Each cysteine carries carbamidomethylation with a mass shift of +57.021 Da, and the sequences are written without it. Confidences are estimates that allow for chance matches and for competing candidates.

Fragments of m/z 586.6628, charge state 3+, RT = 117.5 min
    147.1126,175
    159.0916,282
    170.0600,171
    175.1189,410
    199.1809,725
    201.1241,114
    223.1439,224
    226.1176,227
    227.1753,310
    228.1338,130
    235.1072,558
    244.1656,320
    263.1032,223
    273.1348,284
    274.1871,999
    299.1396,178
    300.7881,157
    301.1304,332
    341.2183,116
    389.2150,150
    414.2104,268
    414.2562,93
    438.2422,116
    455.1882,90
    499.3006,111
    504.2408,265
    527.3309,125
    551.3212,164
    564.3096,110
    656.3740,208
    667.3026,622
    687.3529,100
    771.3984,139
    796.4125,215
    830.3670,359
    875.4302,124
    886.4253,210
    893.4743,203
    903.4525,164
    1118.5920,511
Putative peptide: ILNWIPQNDLLGHPK (confidence 99%)
Chemical formula: C82H128N22O21 | Calculated mass: 1756.9624 Da | Precursor mass error: +2.3 ppm | Bonds covered: 8 of 14 | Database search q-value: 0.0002 | Species: Rattus norvegicus | Measured neutral mass: 1756.967 Da
Peak identities: 147.1126 (y1), 159.0916 (W immonium), 199.1809 (a2), 227.1753 (b2), 244.1656 (y2), 341.2183 (b3), 414.2104 (int. LNW), 438.2422 (y4), 455.1882 (int. PQND), 551.3212 (y5), 893.4743 (y8), 1118.5920 (y10)
Probable co-eluting peptide: RSAVLEDDKLLLYYYDDVR, 4+, precursor 587.30. Ions: 175.1189 (y1), 274.1871 (y2), 389.2150 (y3), 504.2408 (y4), 527.3309 (b5), 656.3740 (b6), 667.3026 (y5), 771.3984 (b7), 830.3670 (y6), 886.4253 (b8)

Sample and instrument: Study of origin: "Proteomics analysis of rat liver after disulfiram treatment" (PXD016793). The sample was obtained from Rattus norvegicus. Protease for the digest: trypsin. Fragmentation: HCD; instrument: Q Exactive.